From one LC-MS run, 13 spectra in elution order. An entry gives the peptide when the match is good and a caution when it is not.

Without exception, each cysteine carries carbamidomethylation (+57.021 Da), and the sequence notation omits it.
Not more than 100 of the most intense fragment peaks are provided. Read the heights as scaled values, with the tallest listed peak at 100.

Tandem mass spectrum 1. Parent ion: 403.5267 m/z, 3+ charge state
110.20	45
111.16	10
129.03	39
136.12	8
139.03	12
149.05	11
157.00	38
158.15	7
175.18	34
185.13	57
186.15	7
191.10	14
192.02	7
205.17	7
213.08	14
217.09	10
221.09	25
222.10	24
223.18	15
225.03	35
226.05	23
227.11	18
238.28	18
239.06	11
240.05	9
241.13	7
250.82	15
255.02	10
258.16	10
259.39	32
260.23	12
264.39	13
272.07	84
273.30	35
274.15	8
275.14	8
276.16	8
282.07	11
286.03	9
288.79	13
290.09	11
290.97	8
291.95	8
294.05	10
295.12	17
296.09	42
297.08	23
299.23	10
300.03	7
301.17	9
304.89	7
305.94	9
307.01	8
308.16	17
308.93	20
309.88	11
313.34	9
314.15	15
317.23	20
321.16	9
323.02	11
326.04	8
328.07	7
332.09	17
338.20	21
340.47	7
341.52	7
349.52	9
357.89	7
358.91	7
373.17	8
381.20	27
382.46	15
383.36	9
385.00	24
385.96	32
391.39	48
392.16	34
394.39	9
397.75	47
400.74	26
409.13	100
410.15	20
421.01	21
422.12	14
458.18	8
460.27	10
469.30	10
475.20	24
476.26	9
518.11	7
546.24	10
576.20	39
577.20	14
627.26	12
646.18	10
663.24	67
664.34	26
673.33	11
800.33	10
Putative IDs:
  RDHHSTHYR, very high, 99%
Molecular formula: C50H73N21O15; Precursor error: -1.0 ppm; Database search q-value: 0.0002; Order taken from the database: R1-D2
Interpreted peaks: 110.20 immonium H, 129.03 a1, 157.00 y1-H2O, 175.18 y1, 205.17 b3++, 255.02 b2-NH3, 272.07 b2, 288.79 y4++, 317.23 b5++, 332.09 y5++, 338.20 y2, 397.75 p-H2O+++, 400.74 y6++, 409.13 b3, 410.15 b3 iso1, 458.18 y3-NH3, 469.30 y7++, 475.20 y3, 476.26 y3 iso1, 546.24 b4, 576.20 y4, 577.20 y4 iso1, 663.24 y5, 664.34 y5 iso1, 800.33 y6

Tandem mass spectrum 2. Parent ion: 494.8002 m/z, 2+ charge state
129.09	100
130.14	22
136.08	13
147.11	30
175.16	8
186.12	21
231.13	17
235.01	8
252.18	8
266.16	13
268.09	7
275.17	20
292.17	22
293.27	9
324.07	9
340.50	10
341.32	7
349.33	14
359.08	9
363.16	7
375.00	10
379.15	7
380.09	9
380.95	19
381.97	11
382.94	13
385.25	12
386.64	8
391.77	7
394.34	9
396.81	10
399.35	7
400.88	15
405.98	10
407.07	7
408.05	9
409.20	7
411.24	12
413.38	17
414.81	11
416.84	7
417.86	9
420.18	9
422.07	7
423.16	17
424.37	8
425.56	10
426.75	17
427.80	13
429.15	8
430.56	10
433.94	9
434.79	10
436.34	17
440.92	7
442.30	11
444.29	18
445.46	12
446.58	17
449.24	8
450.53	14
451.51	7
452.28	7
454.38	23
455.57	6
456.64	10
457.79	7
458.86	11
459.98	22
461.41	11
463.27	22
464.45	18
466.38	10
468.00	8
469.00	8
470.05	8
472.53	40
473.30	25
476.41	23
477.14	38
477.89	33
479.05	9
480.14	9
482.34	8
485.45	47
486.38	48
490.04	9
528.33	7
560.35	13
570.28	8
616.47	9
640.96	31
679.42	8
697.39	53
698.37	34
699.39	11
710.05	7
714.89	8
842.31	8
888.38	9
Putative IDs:
  YKHSVVKK, very high, 99%
Molecular formula: C46H77N13O11; Precursor error: -0.7 ppm; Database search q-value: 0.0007; Order taken from the database: Y1-K2
Interpreted peaks: 129.09 y1-H2O, 147.11 y1, 275.17 y2, 292.17 b2, 411.24 b3-H2O, 429.15 b3, 473.30 y4, 485.45 p-H2O++, 560.35 y5, 679.42 y6-H2O, 697.39 y6

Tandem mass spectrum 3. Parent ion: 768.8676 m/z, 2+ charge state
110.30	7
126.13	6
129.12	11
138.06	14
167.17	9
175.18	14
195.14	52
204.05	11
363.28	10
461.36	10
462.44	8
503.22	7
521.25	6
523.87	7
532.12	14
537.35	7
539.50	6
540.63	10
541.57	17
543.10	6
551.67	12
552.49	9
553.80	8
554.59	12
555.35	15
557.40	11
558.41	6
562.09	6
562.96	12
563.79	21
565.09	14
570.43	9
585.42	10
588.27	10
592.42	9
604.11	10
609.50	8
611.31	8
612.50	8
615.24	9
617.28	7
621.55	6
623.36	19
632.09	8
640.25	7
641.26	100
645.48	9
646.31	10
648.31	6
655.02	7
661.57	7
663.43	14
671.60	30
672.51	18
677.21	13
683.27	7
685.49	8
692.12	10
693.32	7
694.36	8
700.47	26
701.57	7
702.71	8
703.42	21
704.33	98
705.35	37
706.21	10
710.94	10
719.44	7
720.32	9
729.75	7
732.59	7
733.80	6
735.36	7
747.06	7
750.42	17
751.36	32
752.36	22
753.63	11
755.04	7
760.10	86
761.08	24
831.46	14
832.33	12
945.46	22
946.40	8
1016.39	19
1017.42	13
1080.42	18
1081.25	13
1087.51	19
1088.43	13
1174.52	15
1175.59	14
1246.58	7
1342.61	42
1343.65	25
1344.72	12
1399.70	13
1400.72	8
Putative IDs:
  HGPASAANANNAGAASR, very high, 99%
Molecular formula: C60H97N25O23; Precursor error: +1.1 ppm; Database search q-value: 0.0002; Order taken from the database: A9-N10, G13-S16
Interpreted peaks: 175.18 y1, 195.14 b2, 363.28 b4, 461.36 y5, 503.22 b6-H2O, 521.25 b6, 532.12 y6, 623.36 y14++, 646.31 y7, 671.60 y15++, 700.47 y16++, 760.10 p-H2O++, 831.46 y9, 945.46 y10, 946.40 y10 iso1, 1016.39 y11, 1017.42 y11 iso1, 1087.51 y12, 1088.43 y12 iso1, 1174.52 y13, 1175.59 y13 iso1, 1342.61 y15, 1343.65 y15 iso1, 1399.70 y16, 1400.72 y16 iso1

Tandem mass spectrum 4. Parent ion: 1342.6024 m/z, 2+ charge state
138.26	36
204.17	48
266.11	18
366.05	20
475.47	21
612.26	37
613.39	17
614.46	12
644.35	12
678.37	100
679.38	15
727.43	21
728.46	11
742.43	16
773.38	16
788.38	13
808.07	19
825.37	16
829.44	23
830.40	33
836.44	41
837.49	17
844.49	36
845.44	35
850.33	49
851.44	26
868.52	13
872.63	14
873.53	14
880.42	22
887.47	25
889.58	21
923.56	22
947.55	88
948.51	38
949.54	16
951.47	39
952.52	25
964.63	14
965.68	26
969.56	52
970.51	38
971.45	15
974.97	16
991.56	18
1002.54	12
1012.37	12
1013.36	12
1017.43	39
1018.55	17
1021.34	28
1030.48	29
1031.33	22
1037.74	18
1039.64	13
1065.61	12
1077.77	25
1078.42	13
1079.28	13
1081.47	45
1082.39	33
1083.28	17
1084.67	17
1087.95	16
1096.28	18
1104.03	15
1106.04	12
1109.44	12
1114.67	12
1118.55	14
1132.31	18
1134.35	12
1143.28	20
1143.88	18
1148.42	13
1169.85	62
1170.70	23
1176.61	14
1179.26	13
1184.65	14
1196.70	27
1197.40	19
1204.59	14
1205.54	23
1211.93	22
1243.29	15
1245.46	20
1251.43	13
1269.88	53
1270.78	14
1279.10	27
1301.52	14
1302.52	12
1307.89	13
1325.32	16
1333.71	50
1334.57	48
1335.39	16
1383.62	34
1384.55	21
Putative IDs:
  AEAEENEKETAVSTEDDSHHKAEK, very high, 99%
Molecular formula: C108H170N32O48; Precursor error: +2.1 ppm; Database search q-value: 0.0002; Order taken from the database: A1-N6, K8-E9, T10-V12, S13-D16, S18-H19, H20-K24
Interpreted peaks: 612.26 y5, 613.39 y5 iso1, 644.35 b6, 773.38 b7, 836.44 y7, 837.49 y7 iso1, 951.47 y8, 952.52 y8 iso1, 1002.54 a9, 1012.37 b9-H2O, 1013.36 b9-NH3, 1030.48 b9, 1031.33 b9 iso1, 1301.52 b12, 1302.52 b12 iso1, 1333.71 p-H2O++, 1383.62 y12, 1384.55 y12 iso1

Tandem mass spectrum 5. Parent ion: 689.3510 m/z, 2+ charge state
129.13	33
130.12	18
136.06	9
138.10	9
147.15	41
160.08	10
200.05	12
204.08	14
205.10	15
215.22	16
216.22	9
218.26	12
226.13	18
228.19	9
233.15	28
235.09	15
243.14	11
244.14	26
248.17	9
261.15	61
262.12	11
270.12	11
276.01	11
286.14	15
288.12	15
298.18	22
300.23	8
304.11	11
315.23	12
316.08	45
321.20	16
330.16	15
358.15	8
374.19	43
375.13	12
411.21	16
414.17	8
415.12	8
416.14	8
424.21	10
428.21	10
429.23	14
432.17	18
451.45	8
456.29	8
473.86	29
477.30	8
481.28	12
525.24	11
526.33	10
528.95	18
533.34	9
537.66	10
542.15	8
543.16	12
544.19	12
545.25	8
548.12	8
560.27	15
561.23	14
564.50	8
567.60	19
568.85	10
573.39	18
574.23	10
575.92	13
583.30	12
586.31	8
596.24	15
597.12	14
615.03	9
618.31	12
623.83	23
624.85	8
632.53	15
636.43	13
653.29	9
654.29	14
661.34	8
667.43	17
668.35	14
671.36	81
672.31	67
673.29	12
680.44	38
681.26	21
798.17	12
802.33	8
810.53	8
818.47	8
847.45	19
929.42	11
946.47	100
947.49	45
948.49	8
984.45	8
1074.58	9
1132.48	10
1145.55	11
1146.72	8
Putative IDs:
  MTAQPGRPFGSTK, very high, 99%
Molecular formula: C59H96N18O18S; Precursor error: +0.3 ppm; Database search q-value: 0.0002; Order taken from the database: M1-T2, P5-G6, P8-S11
Interpreted peaks: 129.13 y1-H2O, 147.15 y1, 205.10 a2, 215.22 b2-H2O, 233.15 b2, 248.17 y2, 276.01 a3, 286.14 b3-H2O, 304.11 b3, 374.19 y4-H2O, 375.13 y4-H2O iso1, 414.17 b4-H2O, 415.12 b4-NH3, 432.17 b4, 473.86 y9++, 564.50 y11-H2O++, 586.31 b6, 636.43 y6, 680.44 p-H2O++, 946.47 y9, 947.49 y9 iso1, 1074.58 y10, 1145.55 y11, 1146.72 y11 iso1

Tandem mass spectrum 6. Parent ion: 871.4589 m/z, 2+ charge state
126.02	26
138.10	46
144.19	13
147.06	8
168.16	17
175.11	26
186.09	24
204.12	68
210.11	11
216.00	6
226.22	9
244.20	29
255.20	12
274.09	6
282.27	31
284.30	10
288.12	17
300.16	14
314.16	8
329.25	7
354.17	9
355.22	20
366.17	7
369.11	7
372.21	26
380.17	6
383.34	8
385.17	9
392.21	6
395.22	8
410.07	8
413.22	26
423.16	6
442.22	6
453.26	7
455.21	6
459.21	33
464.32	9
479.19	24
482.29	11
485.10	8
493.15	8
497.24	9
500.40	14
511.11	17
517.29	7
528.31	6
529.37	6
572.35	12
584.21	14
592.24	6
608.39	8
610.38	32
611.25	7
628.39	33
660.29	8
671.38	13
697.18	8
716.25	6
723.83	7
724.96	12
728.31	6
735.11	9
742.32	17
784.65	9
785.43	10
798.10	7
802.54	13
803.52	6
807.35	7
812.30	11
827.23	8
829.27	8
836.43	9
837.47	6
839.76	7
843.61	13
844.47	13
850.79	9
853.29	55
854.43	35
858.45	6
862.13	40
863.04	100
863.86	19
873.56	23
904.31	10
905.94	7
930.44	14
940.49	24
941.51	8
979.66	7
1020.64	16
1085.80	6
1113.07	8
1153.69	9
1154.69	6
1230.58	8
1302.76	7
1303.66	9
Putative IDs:
  RGGAAVGGGEQPPPAPAPR, high, 90%
Molecular formula: C74H120N26O23; Precursor error: +0.7 ppm; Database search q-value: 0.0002; Order taken from the database: R1-A5, G7-E10, P16-P18
Interpreted peaks: 175.11 y1, 186.09 a2, 255.20 y2-NH3, 314.16 a4, 385.17 a5, 395.22 b5-H2O, 413.22 b5, 423.16 y4-NH3, 511.11 y5, 608.39 y6 or b8-H2O, 785.43 y8-NH3, 802.54 y8, 803.52 y8 iso1, 812.30 b10, 862.13 p-H2O++, 930.44 y9, 940.49 b11, 941.51 b11 iso1, 1230.58 y13, 1302.76 b15

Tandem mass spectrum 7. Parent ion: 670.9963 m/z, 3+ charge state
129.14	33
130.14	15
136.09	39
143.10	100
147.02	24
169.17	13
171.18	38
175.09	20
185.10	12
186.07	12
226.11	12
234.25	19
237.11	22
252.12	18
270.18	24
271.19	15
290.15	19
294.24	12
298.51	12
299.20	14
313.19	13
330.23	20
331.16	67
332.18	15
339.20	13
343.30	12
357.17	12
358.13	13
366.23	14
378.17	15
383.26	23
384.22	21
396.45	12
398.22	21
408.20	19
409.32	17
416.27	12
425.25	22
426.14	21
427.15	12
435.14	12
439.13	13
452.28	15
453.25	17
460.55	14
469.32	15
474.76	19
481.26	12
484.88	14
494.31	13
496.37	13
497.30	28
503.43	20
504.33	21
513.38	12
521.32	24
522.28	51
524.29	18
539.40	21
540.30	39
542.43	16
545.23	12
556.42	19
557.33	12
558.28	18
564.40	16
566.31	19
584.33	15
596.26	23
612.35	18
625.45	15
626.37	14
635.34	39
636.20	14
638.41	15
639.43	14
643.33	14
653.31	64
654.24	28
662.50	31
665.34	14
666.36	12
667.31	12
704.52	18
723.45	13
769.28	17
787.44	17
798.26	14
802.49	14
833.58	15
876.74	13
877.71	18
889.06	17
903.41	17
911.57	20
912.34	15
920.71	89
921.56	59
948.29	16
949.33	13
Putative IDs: unidentified

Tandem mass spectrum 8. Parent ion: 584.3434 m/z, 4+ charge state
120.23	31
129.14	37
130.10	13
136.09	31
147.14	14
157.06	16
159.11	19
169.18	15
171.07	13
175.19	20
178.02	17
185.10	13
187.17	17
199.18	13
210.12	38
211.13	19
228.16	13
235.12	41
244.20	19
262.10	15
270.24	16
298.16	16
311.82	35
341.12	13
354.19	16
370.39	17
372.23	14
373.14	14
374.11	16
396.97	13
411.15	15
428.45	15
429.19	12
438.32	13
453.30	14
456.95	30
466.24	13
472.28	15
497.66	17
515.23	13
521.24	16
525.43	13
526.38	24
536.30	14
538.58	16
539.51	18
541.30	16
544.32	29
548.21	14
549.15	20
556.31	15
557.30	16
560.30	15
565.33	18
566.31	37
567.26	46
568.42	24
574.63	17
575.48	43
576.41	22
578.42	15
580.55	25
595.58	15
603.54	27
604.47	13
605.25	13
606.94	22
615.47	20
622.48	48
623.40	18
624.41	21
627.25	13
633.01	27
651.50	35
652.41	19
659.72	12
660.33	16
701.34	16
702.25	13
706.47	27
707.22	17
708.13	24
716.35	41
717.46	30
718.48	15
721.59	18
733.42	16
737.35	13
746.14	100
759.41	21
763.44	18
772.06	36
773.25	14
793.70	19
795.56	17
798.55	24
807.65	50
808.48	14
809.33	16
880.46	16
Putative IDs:
  RRLALENYITALQAVPPRPR, very high, 99%
Molecular formula: C104H176N34O27; Precursor error: +0.0 ppm; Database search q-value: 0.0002; Order taken from the database: R1-E6, N7-I9, T10-A11, P17-P19
Interpreted peaks: 129.14 a1, 136.09 immonium Y, 157.06 y1-H2O or b2++, 175.19 y1, 311.82 y5++, 370.39 b6++, 525.43 y4, 603.54 y11++, 622.48 y5, 623.40 y5 iso1, 651.50 b11++, 708.13 b12++, 772.06 b13++, 798.55 y14++ or b14-H2O++, 807.65 b14++

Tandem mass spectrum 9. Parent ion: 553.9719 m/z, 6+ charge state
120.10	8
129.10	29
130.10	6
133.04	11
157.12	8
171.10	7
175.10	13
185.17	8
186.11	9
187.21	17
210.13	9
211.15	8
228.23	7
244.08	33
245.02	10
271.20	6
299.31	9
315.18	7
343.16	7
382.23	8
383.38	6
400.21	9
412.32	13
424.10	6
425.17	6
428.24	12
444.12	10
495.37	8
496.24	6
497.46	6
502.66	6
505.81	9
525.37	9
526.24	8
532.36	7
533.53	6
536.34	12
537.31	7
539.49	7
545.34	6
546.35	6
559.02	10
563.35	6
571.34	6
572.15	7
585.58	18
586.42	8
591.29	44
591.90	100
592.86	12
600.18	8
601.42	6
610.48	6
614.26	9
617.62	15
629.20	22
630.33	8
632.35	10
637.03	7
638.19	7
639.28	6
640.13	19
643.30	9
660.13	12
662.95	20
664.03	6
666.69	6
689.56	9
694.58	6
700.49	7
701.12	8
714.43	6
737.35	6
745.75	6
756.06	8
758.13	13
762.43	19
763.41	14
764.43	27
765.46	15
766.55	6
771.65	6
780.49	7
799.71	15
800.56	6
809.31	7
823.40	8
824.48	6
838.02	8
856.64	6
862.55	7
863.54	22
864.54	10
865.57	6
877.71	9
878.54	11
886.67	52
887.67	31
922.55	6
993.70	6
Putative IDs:
  IAGDAPLQGVLGGALTIPCHVHYLRPPPSRR, very high, 99%
Molecular formula: C148H240N46O39S; Precursor error: -1.6 ppm; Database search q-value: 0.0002; Order taken from the database: I1-A2, G3-A5, L7-G9, G12-L15, H22-R30
Interpreted peaks: 157.12 a2 or y1-H2O, 175.10 y1, 185.17 b2, 400.21 y3-H2O or a5, 428.24 b5, 525.37 b6, 629.20 y15+++, 640.13 y10++, 662.95 y16+++, 689.56 y11++, 758.13 y12++, 762.43 y20+++, 823.40 b9, 838.02 y13++, 886.67 y14++, 922.55 b10, 993.70 y16++

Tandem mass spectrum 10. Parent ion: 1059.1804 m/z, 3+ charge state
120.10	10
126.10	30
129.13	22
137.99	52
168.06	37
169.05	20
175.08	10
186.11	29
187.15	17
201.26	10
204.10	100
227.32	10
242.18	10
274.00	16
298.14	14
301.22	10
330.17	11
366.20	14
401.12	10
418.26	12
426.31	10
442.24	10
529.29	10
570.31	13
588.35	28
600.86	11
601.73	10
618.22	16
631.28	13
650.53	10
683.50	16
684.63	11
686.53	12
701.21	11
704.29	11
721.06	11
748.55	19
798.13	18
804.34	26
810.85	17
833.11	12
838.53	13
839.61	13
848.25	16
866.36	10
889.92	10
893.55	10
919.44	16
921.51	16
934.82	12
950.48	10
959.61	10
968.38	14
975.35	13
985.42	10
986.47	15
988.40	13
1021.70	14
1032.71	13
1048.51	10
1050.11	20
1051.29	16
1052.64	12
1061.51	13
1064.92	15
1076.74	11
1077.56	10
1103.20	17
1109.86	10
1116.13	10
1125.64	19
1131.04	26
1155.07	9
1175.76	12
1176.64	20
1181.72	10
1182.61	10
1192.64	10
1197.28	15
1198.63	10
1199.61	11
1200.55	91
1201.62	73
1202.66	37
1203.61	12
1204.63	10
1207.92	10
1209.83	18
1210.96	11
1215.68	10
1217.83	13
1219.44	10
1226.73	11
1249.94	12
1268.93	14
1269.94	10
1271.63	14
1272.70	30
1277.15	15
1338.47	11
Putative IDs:
  AANDQGEAVKDVTLTVEYAPALDSVGCPER, high, 90%
Molecular formula: C134H215N37O50S; Precursor error: +1.7 ppm; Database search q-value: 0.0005; Order taken from the database: A1-V12, L14-Y18, P20-L22, S24-V25, G26-C27, P28-E29
Interpreted peaks: 175.08 y1, 401.12 y3, 618.22 y5, 650.53 b13++, 804.34 y7, 919.44 y8, 988.40 b19++, 1198.63 b12, 1200.55 y11, 1201.62 y11 iso1, 1271.63 y12

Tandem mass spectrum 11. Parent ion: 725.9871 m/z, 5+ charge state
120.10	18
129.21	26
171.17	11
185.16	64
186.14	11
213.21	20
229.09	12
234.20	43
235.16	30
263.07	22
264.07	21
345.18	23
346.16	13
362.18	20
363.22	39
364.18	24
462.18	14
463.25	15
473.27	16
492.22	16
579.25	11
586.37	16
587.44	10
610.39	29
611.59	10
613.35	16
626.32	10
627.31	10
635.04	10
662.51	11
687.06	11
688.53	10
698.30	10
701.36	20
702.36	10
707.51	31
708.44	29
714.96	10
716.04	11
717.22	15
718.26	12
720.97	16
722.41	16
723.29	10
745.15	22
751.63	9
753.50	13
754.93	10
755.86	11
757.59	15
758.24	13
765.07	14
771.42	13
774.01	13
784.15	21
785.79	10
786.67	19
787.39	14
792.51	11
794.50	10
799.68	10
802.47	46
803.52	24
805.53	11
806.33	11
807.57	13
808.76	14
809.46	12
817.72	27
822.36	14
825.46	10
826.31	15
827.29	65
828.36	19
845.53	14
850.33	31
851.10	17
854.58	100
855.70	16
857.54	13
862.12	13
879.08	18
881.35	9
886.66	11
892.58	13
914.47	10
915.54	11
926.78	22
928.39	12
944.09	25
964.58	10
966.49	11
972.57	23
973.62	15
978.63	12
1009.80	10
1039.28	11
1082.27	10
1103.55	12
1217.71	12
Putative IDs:
  LVNGQSHISLSKAEFQDALEKLNMGITDLQGLR, very high, 99%
Molecular formula: C157H261N45O51S; Precursor error: +1.6 ppm; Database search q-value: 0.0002; Order taken from the database: L1-V2, N3-Q16, A18-L22, G31-R33
Interpreted peaks: 120.10 immonium F, 185.16 a2, 213.21 b2, 345.18 y3, 473.27 y4, 586.37 y5, 701.36 y6, 702.36 y6 iso1, 802.47 y7, 803.52 y7 iso1, 886.66 y16++, 915.54 y8, 944.09 y17++, 972.57 y9, 973.62 y9 iso1, 1103.55 y10, 1217.71 y11

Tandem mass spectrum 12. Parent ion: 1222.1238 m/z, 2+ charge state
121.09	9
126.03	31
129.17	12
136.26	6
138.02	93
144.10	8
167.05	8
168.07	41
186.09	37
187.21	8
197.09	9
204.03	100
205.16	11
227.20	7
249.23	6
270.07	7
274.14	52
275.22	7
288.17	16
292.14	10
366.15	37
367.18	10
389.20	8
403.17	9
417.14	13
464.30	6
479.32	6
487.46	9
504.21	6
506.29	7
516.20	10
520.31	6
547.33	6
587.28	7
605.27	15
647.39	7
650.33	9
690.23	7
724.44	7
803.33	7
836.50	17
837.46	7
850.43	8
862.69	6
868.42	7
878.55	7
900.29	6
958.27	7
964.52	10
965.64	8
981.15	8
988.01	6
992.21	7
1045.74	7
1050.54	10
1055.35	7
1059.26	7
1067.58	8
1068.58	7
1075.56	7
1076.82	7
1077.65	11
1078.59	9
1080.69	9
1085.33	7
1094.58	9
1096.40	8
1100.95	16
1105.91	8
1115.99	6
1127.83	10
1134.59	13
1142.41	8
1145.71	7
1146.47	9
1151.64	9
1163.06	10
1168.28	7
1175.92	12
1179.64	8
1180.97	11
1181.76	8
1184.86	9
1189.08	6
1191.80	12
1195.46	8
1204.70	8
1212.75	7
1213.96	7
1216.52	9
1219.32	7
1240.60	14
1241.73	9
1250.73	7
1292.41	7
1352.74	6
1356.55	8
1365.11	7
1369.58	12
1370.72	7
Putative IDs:
  ADTFLGIENLEYLQADYNLIK, high, 90%
Molecular formula: C112H171N25O36; Precursor error: +0.5 ppm; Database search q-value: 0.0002; Order taken from the database: A1-T3, F4-G6, I7-L10, A15-D16, N18-K21
Interpreted peaks: 129.17 y1-H2O, 270.07 b3-H2O, 288.17 b3, 417.14 b4-H2O, 487.46 y4, 520.31 a5, 587.28 b6-H2O, 605.27 b6, 650.33 y5, 836.50 y7, 837.46 y7 iso1, 964.52 y8, 1077.65 y9, 1240.60 y10, 1241.73 y10 iso1, 1352.74 y11-NH3, 1369.58 y11, 1370.72 y11 iso1

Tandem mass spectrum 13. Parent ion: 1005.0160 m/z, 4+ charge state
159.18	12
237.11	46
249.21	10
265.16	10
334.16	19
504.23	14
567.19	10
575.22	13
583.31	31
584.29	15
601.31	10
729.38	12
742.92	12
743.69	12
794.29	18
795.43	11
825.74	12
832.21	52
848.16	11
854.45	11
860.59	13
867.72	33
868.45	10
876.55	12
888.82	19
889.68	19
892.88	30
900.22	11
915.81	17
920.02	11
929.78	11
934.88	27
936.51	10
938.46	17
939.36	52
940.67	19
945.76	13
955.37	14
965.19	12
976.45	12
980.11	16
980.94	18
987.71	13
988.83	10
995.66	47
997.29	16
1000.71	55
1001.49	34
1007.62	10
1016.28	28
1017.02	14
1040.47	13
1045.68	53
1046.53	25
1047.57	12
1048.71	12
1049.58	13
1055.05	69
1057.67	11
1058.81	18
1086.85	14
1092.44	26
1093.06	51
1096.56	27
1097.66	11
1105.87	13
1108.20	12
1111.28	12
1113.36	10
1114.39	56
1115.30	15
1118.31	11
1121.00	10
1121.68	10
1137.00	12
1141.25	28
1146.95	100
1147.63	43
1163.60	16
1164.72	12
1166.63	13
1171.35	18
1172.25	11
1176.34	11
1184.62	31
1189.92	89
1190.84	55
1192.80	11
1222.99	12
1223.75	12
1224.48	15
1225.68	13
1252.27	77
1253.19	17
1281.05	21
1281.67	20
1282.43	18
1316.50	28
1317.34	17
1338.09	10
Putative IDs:
  TYSVEYLDSSKLAGYLHTLVQNLVNNGYVRDETVR, very high, 99%
Molecular formula: C178H278N48O58; Precursor error: +1.7 ppm; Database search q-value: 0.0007; Order taken from the database: T1-Y2, S3-V4, Y6-L7, D8-L12, Y15-L16, T18-V20, Q21-D31, E32-R35
Interpreted peaks: 237.11 a2, 265.16 b2, 334.16 b3-H2O, 504.23 y4, 601.31 y5-H2O, 729.38 b13++, 1000.71 p-H2O++++, 1040.47 b9-H2O, 1045.68 y18++, 1055.05 y28+++, 1114.39 y19++, 1121.00 b20++, 1146.95 y30+++, 1189.92 y31+++, 1252.27 y21++, 1281.05 y22++, 1316.50 y23++

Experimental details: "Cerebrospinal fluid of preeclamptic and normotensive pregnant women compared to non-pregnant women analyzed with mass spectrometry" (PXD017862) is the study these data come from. The sample originates from Homo sapiens. The study asks whether pregnancy-related proteins in cerebrospinal fluid are associated with preeclampsia. CSF collected at spinal anesthesia from preeclamptic women, normotensive pregnant women and non-pregnant women was compared by label-free proteomics. The sample: material: cerebrospinal fluid. Proteins were subjected to digestion with trypsin. Acquisition instrument: Orbitrap Fusion Lumos. Fragment tolerance: 0.5 m/z.